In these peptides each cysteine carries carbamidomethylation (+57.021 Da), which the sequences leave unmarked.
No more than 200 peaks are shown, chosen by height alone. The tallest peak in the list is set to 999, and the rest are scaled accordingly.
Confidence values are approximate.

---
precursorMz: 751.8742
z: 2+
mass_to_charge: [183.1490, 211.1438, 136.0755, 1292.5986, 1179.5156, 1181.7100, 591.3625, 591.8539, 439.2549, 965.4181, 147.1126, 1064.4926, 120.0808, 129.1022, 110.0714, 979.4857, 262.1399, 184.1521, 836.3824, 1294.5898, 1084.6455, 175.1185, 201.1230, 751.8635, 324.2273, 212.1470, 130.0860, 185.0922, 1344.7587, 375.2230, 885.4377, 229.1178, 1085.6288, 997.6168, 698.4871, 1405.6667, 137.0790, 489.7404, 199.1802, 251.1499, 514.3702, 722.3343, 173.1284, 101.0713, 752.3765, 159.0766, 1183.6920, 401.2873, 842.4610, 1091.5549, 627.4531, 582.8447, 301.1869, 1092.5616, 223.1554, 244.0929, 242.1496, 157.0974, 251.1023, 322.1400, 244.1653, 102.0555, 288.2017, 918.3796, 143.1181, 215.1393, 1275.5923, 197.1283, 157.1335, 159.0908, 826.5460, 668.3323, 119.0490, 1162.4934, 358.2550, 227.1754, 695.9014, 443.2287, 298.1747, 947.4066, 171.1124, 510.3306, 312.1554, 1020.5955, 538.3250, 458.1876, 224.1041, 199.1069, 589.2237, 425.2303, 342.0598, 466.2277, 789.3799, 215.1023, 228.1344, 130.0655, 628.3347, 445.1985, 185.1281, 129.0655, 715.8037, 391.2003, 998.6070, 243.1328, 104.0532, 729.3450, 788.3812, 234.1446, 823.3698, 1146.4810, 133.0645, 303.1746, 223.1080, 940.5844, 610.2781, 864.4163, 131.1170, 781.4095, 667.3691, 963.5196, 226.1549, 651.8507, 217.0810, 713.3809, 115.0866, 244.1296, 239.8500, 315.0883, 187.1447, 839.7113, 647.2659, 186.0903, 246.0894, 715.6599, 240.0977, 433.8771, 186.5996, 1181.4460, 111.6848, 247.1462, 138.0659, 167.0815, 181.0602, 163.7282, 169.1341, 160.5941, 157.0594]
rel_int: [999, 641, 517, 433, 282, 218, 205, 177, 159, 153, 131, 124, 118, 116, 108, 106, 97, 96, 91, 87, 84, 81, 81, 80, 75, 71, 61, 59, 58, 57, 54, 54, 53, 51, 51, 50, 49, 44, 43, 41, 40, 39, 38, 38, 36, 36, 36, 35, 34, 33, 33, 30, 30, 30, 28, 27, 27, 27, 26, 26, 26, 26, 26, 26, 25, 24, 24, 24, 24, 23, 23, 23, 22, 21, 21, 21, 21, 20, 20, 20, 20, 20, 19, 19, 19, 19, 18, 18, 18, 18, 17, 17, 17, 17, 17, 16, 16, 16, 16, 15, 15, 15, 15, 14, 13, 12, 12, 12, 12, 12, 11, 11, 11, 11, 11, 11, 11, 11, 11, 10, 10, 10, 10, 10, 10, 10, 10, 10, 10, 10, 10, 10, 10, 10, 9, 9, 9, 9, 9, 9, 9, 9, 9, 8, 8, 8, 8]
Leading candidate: PIIDVENMTDLDK
Estimated confidence: high, 99%
Modifications: none
Formula: C64H107N15O24S
Precursor mass error: +0.3 ppm
Matched intensity: 51%
Backbone bonds with an ion: 9 of 12
Source protein: Guanine nucleotide-binding protein subunit gamma (gngt1, Q6PBN9)
Protein's organism: Danio rerio
Precursor neutral mass: 1501.734 Da
What each peak is: {"102.06": "imm. E", "104.05": "imm. M", "129.10": "y1-H2O+", "130.09": "y1-NH3+", "147.11": "y1+", "183.15": "a2+", "184.15": "a2+ 13C", "199.18": "internal-II-CO", "201.12": "internal-ID-CO", "211.14": "b2+", "212.15": "b2+ 13C", "215.10": "internal-DV", "217.08": "internal-TD", "227.18": "internal-II", "229.12": "internal-ID", "244.09": "internal-EN", "244.13": "y2-H2O+", "246.09": "internal-NM", "262.14": "y2+", "324.23": "b3+", "375.22": "y3+", "439.25": "b4+", "458.19": "internal-DVEN", "510.33": "a5+", "538.33": "b5+", "667.37": "b6+", "722.33": "y6+", "781.41": "b7+", "836.38": "y7+", "947.41": "y8-H2O+", "965.42": "y8+", "1064.49": "y9+", "1162.49": "y10-NH3+", "1179.52": "y10+", "1292.60": "y11+"}

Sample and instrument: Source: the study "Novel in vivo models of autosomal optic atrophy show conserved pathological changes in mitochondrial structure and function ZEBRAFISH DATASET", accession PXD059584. The analysed material came from Danio rerio. The study tests how loss of Opa1, the gene behind autosomal optic atrophy, affects mitochondrial proteins in vivo, using zebrafish opa1 crispant larvae. Heads of opa1 crispant and buffer-injected control larvae at about 123 hours post fertilisation were compared by label-free proteomics. The sample: material: larval heads. Proteins were cut into peptides with trypsin. MS/MS acquired on Q Exactive. Fragments with a clear isotope pattern were recalculated as singly charged ions.